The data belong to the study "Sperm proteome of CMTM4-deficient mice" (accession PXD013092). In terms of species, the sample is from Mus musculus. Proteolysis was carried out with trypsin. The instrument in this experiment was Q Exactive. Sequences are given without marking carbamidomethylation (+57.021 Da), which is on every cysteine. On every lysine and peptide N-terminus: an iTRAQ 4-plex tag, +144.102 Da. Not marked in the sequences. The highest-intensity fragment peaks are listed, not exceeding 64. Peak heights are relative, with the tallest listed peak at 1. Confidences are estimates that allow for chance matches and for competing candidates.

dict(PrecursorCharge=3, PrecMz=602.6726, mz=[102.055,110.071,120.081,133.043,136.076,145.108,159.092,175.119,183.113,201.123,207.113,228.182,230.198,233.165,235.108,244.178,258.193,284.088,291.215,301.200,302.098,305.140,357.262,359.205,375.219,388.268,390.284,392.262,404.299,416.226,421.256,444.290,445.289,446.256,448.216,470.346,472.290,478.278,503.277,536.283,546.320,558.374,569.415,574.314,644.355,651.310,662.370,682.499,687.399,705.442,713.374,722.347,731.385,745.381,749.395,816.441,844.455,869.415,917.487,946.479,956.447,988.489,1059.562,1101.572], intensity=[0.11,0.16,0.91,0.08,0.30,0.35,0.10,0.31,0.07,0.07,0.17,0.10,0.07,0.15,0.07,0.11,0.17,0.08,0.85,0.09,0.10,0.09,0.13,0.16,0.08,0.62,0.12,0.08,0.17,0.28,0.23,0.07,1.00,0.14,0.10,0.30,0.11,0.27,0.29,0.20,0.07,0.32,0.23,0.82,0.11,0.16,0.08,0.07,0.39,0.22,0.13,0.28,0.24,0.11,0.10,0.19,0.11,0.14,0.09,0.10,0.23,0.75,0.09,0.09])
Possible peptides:
1. VMAGALEGDLFIGPK (low, 50%)
2. VMAGALEGDIFIGPK (low, 50%)
The sequence fits with Ile and with Leu.
Measured neutral mass: 1804.996 Da
Labelled peaks under the best match: 291.215 (y1), 388.268 (y2), 445.289 (y3), 558.374 (y4), 705.442 (y5), 244.178 (b1), 375.219 (b2), 446.256 (b3), 503.277 (b4), 574.314 (b5), 687.399 (b6), 816.441 (b7), 988.489 (b9), 1101.572 (b10), 546.320 (a5), 284.088 (int EGD-H2O), 302.098 (int EGD), 102.055 (immonium E), 120.081 (immonium F), 145.108 (intact tag)